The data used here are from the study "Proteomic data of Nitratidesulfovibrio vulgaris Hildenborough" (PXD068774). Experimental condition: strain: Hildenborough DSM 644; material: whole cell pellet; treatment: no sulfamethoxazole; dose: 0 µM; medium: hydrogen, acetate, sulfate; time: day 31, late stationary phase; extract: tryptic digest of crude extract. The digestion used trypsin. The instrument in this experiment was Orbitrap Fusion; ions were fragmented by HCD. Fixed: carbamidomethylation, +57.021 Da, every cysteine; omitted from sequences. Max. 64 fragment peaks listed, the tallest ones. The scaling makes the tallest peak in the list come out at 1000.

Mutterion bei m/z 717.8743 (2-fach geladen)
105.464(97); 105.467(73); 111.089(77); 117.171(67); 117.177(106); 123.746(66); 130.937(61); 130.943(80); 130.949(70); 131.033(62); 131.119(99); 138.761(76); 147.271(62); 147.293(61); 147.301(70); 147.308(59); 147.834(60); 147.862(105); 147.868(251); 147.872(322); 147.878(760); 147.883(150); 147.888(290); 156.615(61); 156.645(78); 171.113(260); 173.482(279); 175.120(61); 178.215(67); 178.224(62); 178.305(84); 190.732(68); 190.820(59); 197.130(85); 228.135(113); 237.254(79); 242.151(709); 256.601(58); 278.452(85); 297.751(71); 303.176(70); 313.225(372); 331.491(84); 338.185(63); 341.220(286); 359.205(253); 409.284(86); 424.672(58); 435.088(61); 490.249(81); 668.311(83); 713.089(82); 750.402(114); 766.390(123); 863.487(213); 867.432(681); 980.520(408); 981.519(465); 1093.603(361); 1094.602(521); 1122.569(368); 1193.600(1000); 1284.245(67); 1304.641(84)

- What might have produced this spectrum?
  IQAGSDIFLMPSR - firm, 99%

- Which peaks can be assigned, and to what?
  175.12 -> y1 | 242.15 -> b2 | 359.21 -> y3 | 490.25 -> y4 | 750.40 -> y6 | 863.49 -> y7 | 1122.57 -> y10 | 1193.60 -> y11 | 1304.64 -> y12-NH3
Likely co-fragmented peptide: IGAVLLTVNTNYR, charge 2, m/z 717.41; its peaks: 171.11 -> b2 | 338.19 -> y2 | 341.22 -> b4 | 766.39 -> y6 | 867.43 -> y7 | 980.52 -> y8 | 1093.60 -> y9